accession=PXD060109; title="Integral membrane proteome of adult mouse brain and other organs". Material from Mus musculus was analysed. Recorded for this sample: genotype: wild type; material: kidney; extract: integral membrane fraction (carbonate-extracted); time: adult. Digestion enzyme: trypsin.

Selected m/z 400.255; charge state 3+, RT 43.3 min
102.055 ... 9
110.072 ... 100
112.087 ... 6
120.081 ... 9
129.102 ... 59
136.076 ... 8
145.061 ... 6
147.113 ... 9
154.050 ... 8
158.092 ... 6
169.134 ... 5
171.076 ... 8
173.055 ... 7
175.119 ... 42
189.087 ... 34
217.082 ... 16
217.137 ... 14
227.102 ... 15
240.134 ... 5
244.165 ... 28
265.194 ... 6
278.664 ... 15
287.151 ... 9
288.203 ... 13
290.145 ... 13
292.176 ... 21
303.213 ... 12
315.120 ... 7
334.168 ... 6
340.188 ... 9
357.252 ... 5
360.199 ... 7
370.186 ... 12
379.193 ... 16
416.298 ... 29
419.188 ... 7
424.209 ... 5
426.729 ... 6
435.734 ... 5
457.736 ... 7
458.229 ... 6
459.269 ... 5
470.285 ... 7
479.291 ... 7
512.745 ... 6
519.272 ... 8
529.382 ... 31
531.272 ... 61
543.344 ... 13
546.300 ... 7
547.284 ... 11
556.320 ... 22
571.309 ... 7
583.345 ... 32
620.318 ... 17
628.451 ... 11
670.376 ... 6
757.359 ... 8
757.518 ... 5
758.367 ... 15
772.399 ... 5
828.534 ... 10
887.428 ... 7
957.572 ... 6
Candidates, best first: {"IKEAEVIIRK": "almost certain"}
Calculated mass: 1197.7445 Da; Explained intensity: 23%; Backbone bonds with an ion: 7 of 9; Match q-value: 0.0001; Observed mass: 1197.743 Da
Explained peaks: 102.055 [Imm-E], 112.087 [Imm-R-17], 129.102 [y_1-18], 147.113 [y_1], 265.194 [y_4^2], 303.213 [y_2], 416.298 [y_3], 470.285 [y_8-18^2], 479.291 [y_8^2], 529.382 [y_4], 571.309 [b_5], 628.451 [y_5], 670.376 [b_6], 828.534 [y_7], 957.572 [y_8]